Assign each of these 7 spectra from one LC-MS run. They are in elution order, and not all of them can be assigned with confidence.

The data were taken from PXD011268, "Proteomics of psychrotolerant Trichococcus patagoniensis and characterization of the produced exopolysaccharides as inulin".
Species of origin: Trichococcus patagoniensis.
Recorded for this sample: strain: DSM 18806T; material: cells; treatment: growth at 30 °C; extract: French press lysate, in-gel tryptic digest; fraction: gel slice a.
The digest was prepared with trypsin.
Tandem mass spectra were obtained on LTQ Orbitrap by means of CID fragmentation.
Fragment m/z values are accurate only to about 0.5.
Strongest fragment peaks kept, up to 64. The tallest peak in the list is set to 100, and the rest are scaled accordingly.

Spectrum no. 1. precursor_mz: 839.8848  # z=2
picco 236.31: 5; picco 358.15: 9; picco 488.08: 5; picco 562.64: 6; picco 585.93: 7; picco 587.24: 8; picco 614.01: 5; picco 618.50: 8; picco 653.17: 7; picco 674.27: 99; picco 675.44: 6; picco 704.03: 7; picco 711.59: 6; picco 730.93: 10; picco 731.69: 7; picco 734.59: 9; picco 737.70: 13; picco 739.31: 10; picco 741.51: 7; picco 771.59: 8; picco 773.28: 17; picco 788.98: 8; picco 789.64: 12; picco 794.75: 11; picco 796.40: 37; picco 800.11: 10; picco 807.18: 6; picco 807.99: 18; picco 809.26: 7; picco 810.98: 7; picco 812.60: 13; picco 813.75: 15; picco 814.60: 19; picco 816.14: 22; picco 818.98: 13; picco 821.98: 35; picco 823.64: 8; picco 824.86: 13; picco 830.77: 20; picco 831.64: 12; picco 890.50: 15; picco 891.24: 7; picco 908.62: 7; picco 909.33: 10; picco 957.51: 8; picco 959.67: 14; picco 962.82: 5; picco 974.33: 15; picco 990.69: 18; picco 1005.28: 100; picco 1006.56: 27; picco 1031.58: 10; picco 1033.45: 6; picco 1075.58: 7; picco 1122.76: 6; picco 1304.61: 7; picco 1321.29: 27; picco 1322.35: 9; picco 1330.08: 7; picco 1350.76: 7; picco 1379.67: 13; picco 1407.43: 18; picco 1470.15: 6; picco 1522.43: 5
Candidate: SNRPSYGQN(deam)SGGSNPR (0.98)
Fragment ions:
ion	m/z
b9	1005.28
y7	674.27
y15^2+	796.40
y13	1321.29
precursor-H2O^2+	830.77
b14	1407.43
b8	890.50
y10	974.33
y14^2+	739.31
b3	358.15
y13 iso1	1322.35
y6	587.24
y13-NH3	1304.61
y7 iso1	675.44

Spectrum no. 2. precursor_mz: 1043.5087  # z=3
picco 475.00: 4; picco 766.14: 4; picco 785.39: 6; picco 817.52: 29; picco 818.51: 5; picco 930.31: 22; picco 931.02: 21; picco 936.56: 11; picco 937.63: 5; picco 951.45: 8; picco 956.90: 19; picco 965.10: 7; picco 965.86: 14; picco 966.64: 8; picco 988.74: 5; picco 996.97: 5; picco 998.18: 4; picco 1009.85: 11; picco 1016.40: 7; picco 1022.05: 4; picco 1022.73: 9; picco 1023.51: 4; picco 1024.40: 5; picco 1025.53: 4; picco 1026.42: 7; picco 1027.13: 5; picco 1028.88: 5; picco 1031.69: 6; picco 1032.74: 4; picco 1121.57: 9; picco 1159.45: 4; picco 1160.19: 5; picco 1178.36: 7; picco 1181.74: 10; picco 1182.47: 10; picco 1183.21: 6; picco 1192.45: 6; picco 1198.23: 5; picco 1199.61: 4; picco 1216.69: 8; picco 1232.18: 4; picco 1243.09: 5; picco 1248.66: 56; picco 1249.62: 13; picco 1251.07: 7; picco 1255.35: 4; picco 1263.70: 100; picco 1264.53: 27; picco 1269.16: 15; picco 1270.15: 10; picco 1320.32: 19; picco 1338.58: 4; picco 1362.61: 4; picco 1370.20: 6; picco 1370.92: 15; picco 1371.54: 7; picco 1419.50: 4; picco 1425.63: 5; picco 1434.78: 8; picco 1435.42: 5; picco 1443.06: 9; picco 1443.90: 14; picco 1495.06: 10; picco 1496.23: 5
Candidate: FLQTLYNM(ox)GNAPEPNMTLM(diox)WNEKLPK (0.15); else FLQTLYNM(ox)GNAPEPNMTLMW(diox)NEKLPK (0.10); else FLQTLYNM(ox)GNAPEPNM(diox)TLMWNEKLPK (0.10)
The site of the modification is ambiguous.
Fragment ions for the leading candidate:
ion	m/z
y21^2+	1263.70
y13^2+	817.52
y15^2+	930.31
y24^3+ or y16-H2O^2+	956.90
y22^2+	1320.32
y23^2+	1370.92
y16^2+	965.86
y20^2+	1182.47
b24^2+	1443.06

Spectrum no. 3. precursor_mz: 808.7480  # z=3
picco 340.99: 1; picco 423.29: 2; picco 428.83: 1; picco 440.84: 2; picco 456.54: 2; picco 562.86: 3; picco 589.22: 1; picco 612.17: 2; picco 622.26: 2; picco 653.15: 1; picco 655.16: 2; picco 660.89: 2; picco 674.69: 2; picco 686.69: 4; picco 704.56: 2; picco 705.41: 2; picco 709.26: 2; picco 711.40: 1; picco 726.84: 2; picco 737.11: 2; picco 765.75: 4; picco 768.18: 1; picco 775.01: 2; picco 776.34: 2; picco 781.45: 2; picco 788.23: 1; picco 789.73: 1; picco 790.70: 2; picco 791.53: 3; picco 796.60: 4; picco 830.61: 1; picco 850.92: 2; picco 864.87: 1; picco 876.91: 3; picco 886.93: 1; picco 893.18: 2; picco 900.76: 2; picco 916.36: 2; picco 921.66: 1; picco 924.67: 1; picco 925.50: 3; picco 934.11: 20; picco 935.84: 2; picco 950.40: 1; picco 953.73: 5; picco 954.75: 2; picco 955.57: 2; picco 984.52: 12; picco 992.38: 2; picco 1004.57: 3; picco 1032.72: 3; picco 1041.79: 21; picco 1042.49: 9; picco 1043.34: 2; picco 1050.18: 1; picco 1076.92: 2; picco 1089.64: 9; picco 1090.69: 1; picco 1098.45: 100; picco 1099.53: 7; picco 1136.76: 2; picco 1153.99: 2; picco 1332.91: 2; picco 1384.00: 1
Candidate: VQIDTPEEYMGSVIETISQRK picked at isotope +1 (0.90)
Fragment ions:
ion	m/z
y19^2+	1098.45
y18^2+	1041.79
y16^2+	934.11
y17^2+	984.52
y19-H2O^2+	1089.64
b17^2+	953.73

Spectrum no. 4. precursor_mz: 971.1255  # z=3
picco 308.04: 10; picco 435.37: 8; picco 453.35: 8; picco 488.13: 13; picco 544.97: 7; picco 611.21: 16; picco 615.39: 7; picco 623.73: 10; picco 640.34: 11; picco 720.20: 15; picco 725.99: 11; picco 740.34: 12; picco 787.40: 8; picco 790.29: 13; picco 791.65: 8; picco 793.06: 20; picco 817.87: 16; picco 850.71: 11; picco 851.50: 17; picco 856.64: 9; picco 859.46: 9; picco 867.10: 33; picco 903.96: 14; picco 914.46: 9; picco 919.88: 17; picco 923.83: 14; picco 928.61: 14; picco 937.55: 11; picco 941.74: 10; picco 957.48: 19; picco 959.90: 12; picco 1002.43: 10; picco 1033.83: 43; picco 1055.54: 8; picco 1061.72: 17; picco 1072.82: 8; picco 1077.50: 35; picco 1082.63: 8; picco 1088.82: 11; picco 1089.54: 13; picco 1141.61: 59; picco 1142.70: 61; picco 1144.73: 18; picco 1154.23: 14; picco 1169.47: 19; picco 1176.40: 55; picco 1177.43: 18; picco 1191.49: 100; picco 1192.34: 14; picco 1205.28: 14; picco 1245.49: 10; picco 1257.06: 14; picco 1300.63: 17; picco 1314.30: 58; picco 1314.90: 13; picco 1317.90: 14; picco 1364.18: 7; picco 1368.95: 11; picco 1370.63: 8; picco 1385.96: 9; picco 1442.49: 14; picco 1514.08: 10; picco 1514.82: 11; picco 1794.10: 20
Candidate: VAINMVESSAAMVNEEDM(ox)LGALMFGHK picked at isotope +1 (0.30); else VAINMVESSAAMVNEEDMLGALM(ox)FGHK picked at isotope +1 (0.30); else VAINMVESSAAM(ox)VNEEDMLGALMFGHK picked at isotope +1 (0.25)
The site of the modification is ambiguous.
Fragment ions for the leading candidate:
ion	m/z
y22^2+	1191.49
y21^2+	1141.61
y24^2+ or b25^2+	1314.30
y19^2+	1033.83
y20^2+	1077.50
y16^2+	919.88
y23^2+	1257.06
y4	488.13
b7-NH3	740.34
b10	1002.43
b9-NH3 or y25^3+	914.46
y25^2+	1370.63
b11-H2O	1055.54

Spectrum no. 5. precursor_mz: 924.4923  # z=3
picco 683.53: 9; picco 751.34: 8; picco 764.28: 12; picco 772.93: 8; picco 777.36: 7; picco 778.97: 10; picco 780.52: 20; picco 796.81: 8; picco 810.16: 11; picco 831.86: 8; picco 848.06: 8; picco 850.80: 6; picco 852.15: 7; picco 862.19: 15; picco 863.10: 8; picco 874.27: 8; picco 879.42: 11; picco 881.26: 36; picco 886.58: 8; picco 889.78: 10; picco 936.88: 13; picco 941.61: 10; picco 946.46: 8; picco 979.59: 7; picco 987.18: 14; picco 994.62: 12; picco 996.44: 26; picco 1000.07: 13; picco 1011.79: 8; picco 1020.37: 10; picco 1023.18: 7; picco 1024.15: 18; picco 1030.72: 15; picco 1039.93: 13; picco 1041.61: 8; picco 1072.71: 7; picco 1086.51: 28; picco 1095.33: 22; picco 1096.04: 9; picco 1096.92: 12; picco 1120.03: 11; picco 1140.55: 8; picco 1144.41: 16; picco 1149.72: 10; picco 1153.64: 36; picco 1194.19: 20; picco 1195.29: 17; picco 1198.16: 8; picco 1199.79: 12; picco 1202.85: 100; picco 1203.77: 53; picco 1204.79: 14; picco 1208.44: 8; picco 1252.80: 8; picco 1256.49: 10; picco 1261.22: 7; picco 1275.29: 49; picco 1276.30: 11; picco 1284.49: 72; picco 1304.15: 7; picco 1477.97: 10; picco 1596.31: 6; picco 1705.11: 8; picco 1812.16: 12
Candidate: AQPTYRN(deam)SEITTSILTITSNIVYGK (0.50); else AQ(deam)PTYRNSEITTSILTITSNIVYGK (0.35)
The site of the modification is ambiguous.
Fragment ions for the leading candidate:
ion	m/z
b22^2+	1202.85
b23^2+	1284.49
y8	881.26
b21^2+	1153.64
b18^2+	996.44
y10	1095.33
y7	780.52
b22-H2O^2+	1194.19
b10-NH3 or b21-H2O^2+	1144.41
b19^2+	1039.93
b17-H2O^2+	936.88
y9	994.62
b16^2+	889.78
a9	1020.37
y11	1208.44
b17^2+	946.46
y15-H2O^2+	796.81
b24-H2O^2+	1304.15

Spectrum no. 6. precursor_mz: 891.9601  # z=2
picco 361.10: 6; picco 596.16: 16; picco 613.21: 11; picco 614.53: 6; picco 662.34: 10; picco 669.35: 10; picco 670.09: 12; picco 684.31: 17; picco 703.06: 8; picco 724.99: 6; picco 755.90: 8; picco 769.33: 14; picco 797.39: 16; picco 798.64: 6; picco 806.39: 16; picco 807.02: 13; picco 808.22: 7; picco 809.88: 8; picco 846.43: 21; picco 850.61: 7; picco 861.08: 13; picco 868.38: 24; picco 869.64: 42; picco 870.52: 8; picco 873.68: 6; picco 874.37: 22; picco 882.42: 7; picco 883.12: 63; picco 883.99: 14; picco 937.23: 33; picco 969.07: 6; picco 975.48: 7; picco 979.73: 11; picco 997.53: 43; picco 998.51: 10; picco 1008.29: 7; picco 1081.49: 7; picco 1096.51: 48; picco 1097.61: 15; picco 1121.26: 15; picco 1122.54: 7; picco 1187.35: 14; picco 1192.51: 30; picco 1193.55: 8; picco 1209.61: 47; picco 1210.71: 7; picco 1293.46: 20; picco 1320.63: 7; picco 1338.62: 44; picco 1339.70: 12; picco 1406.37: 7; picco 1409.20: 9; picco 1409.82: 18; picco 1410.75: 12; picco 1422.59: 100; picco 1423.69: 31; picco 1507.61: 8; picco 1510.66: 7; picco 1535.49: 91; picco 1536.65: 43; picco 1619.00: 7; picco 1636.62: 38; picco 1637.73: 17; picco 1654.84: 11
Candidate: GNTTAELVEALATEITK, carrying a sodium ion in place of a proton (+21.982 Da) at an undetermined site (0.90)
Fragment ions:
ion	m/z
b14	1422.59
b15	1535.49
precursor-H2O^2+	883.12
y12	1338.62
b15 iso1	1536.65
b16	1636.62
b9	937.23
b14 iso1	1423.69
b12	1192.51
y8	846.43
b13	1293.46
y13	1409.82
b16 iso1	1637.73
y15-H2O^2+	797.39
b6	596.16
y15^2+	806.39
b11	1121.26
y13 iso1	1410.75
y12 iso1	1339.70
y12^2+	670.09
y6	662.34
a15	1507.61
y14^2+	755.90
b12 iso1	1193.55
b10	1008.29
y14	1510.66
y12-H2O	1320.63
y9	975.48
y3	361.10

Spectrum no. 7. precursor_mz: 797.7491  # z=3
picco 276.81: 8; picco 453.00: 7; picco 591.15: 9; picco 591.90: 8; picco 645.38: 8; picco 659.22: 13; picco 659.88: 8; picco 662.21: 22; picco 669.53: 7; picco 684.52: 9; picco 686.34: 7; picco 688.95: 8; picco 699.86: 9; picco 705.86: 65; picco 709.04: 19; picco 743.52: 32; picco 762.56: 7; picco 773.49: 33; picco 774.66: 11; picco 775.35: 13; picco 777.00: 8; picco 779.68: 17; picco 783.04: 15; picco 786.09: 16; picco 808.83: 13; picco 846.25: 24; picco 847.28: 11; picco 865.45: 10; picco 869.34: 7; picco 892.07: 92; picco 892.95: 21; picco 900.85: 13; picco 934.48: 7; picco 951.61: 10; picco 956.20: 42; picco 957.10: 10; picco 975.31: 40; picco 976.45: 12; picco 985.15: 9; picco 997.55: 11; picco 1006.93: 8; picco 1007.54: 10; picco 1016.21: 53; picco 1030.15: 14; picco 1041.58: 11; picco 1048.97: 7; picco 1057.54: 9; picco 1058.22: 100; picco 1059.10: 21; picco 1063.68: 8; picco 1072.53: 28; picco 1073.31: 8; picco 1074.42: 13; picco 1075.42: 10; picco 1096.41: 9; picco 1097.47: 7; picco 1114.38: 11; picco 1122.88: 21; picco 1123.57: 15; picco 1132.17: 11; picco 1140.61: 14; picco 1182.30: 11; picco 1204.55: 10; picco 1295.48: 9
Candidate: YLGFKGNTTAELVEALATEITK plus a sodium ion in place of a proton (+21.982 Da), site not determined (0.90)
Fragment ions:
ion	m/z
y20^2+	1058.22
y17^2+	892.07
y20^3+ or y13^2+	705.86
b19^2+	1016.21
y18^2+	956.20
y9	975.31
b14^2+	773.49
y21^3+	743.52
b20^2+	1072.53
y8	846.25
y6	662.21
b21^2+	1122.88
b13^2+	709.04
b17^2+	900.85
y7	775.35
b15^2+	808.83
b12^2+	659.22
y10	1074.42
y9 iso1	976.45
y8 iso1	847.28
b11	1204.55
b18^2+	951.61
b16^2+	865.45
y10 iso1	1075.42
y5	591.15
b13-H2O^2+ or y20-H2O^3+	699.86
b19-H2O^2+	1006.93
b2	276.81
y20-H2O^2+	1048.97
a4	453.00
y12^2+	669.53